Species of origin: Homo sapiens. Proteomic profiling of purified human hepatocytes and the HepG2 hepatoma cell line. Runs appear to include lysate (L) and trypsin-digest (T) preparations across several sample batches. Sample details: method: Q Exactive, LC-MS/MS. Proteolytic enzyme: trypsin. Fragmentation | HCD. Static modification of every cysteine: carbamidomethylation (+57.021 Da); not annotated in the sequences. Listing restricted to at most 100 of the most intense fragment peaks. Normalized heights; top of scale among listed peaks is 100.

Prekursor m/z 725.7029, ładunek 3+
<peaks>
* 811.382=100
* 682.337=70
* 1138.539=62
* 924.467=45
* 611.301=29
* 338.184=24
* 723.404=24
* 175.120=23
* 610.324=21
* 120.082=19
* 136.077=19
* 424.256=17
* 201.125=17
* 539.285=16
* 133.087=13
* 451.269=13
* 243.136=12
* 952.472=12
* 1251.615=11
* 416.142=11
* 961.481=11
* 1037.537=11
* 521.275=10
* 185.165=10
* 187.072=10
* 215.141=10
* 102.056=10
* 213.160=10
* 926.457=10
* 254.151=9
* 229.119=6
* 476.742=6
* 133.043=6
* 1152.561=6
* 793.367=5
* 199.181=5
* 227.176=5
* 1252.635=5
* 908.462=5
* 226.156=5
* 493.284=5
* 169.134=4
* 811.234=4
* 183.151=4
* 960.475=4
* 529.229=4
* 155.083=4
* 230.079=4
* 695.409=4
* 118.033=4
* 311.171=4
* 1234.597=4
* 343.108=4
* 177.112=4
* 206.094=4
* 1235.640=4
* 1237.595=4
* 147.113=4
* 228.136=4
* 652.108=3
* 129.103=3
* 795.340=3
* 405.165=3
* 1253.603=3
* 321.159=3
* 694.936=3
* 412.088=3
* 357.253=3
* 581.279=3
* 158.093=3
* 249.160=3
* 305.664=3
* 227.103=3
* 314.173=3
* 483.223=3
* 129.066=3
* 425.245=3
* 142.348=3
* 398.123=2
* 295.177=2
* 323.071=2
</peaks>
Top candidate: PGVGLDAINDAN[Deamidated]LLEACIYR [0.99]
Formula: C94H151N25O32S
Monoisotopic mass: 2174.0678 Da
Explained intensity: 78%
Backbone bonds with an ion: 17 of 19
Protein: Farnesyl pyrophosphate synthase (FDPS, P14324)
Organism: Homo sapiens
Observed mass: 2174.087 Da
Order not shown by the fragments: P1-G2, N9-D10
Ion assignments:
  175.120 y1
  338.184 y2
  451.269 y3
  611.301 y4
  682.337 y5
  811.382 y6
  924.467 y7
  1037.537 y8
  1152.561 y9
  961.481 y17^2+
  155.083 b2
  254.151 b3
  311.171 b4
  424.256 b5
  539.285 b6
  610.324 b7
  723.404 b8
  952.472 b10
  1138.539 b12
  1251.615 b13
  158.093 y1-NH3
  321.159 y2-NH3
  793.367 y6-H2O
  521.275 b6-H2O
  1234.597 b13-NH3
  226.156 a3
  695.409 a8
  187.072 internal DA
  199.181 internal LL-CO
  201.125 internal LD-CO
  215.141 internal LE-CO
  227.176 internal LL
  228.136 internal IN
  229.119 internal LD
  230.079 internal ND
  243.136 internal LE
  314.173 internal LEA
  416.142 internal NDAN[Deamidated]
  102.056 immonium E
  133.043 immonium C(cam)
  136.077 immonium Y